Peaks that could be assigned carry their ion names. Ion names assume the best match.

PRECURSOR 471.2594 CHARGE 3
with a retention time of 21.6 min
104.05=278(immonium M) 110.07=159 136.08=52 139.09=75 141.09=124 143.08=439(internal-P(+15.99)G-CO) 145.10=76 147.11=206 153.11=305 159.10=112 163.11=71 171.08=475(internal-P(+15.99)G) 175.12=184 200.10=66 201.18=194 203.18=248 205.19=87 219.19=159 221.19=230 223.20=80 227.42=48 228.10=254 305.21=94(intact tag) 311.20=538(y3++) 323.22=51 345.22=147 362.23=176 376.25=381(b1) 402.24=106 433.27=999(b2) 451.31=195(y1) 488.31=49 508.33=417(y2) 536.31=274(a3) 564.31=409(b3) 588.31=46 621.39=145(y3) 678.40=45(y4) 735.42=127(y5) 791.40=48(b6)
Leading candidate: (+304.21)-AGMP(+15.99)GGP(+15.99)GK(+304.21), 0.90
Mods: an iTRAQ 8-plex tag on the N-terminus, oxidation on P4, oxidation on P7 and an iTRAQ 8-plex tag on K9 | Chemical formula: C46[13C]14H102N16[15N]2O18S | Precursor mass error: -13.2 ppm | Matched intensity: 60% | Backbone bonds with an ion: 8 of 8 | Measured neutral mass: 1410.756 Da | Order taken from the database: none

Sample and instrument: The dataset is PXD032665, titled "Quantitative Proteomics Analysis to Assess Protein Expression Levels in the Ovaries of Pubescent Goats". Organism of origin: Capra hircus. Digestion: trypsin. Measured on Q Exactive HF.